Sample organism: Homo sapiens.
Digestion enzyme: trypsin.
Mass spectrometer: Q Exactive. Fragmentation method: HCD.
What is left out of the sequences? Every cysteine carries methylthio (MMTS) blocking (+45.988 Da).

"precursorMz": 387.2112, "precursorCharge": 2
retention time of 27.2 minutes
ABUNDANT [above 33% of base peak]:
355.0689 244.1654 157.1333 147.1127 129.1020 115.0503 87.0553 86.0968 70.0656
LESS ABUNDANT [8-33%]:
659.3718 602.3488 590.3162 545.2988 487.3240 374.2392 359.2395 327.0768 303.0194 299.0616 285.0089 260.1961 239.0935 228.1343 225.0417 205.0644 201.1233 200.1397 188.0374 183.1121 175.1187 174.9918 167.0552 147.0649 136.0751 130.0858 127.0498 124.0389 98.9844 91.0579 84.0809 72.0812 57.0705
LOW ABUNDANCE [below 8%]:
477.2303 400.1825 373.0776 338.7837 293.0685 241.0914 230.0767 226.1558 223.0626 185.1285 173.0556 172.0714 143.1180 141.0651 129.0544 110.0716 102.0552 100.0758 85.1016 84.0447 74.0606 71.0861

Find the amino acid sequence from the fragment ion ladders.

Precursor m/z 387.2112 at 2+ works out to 772.408 Da neutral mass.

The y-ion series, read from the C-terminus, with a start of 19.018 (water plus a proton):
y1 147.1127: +128.0949 = K
y2 260.1961: +113.0834 = L/I
y3 374.2392: +114.0431 = N
y4 487.3240: +113.0848 = L/I
y5 602.3488: +115.0248 = D
y6 659.3718: +57.0230 = G
Delta (MH+ - last y): 114.04 = a mass that would fit N, or G + G

Stepping through the b ions from the N-terminus, beginning from a proton (1.007):
b? 115.0503: +114.0430 = a mass that would fit N, or G + G
b? 172.0714: +57.0211 = G
b? 400.1825: +228.1111 = possibly D + L/I, or E + V, or M + P
Subtract the last b ion from the whole peptide (MH+, less water): 355.22 = residues left unassigned

Reading, N- to C-terminus: [114.0430 Da]GDLNLK (unresolved stretches are given as masses). Any L could be I.

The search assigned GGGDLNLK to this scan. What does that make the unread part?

114.0430: GG, 114.043 by calculation
Calculated mass 772.408 Da; observed 772.408 Da.

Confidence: 99%
Fragment annotation: 84.0809 is imm(K-NH3), 86.0968 is imm(L/I), 87.0553 is a2, 115.0503 is b2, 129.1020 is y1-H2O, 130.0858 is y1-NH3, 147.1127 is y1, 172.0714 is b3, 230.0767 is internal GGD, 244.1654 is y4²⁺, 260.1961 is y2, 374.2392 is y3, 400.1825 is b5, 487.3240 is y4, 602.3488 is y5, 659.3718 is y6